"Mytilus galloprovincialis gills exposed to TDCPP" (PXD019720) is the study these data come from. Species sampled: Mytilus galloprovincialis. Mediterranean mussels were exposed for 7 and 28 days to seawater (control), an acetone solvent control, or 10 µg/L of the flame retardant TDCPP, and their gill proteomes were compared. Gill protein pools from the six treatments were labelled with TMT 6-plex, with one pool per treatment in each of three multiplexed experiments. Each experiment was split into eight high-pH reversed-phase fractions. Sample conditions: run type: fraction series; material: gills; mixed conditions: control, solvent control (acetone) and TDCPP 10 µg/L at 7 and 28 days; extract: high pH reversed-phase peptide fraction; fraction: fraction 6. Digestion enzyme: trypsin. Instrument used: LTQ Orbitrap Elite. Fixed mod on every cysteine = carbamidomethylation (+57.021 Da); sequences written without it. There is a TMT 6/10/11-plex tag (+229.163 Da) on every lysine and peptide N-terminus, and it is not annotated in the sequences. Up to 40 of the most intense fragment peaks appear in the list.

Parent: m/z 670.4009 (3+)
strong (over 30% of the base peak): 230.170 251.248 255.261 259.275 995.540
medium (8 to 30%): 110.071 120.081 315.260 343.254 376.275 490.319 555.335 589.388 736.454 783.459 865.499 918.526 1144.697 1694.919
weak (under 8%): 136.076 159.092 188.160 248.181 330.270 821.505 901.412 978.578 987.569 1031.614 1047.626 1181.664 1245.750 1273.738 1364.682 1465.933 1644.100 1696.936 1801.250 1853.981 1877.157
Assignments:
230.170,cleaved tag
376.275,y1
490.319,y2
736.454,y4
120.081,immonium F
589.388,y3
865.499,y5
1144.697,b6
918.526,b4
978.578,y6
1031.614,b5
1273.738,b7
1245.750,a7
Putative peptide: SKEDILEFVNK, probability 99%
Mods: only the fixed ones; Formula: C83[13C]12H156N17[15N]3O26; Theoretical neutral mass: 2008.1813 Da; Precursor error: -0.2 ppm; Cleavages seen: 7 of 10; Taxon: Mytilus galloprovincialis; Neutral mass: 2008.181 Da